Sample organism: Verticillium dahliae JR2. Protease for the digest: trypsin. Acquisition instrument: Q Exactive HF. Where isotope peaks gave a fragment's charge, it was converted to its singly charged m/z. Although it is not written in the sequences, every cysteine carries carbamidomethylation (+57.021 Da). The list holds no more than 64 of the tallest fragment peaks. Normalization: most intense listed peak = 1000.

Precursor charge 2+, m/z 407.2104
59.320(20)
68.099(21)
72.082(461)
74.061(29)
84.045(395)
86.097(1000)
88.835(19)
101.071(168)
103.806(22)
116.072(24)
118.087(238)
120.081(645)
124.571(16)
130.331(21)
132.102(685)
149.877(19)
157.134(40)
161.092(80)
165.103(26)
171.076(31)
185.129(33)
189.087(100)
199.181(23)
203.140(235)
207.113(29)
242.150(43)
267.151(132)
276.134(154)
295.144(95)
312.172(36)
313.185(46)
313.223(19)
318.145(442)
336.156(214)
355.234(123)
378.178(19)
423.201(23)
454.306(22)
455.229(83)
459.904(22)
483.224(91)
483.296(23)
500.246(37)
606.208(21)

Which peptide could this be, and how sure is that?
* TSFFQAL [highly likely, 95%]

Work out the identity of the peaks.
a1 at 74.06, imm(Q-17) at 84.05, imm(L/I) at 86.10, imm(Q) at 101.07, imm(F) at 120.08, y1 at 132.10, a2 at 161.09, b2-18 at 171.08, y2-18 at 185.13, b2 at 189.09, y2 at 203.14, internal-FF-28 at 267.15, internal-FQ at 276.13, internal-FF at 295.14, y3-18 at 313.19, b3-18 at 318.15, b3 at 336.16, internal-FFQ at 423.20, a4 at 455.23, b4 at 483.22

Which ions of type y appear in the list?
y1 and y2.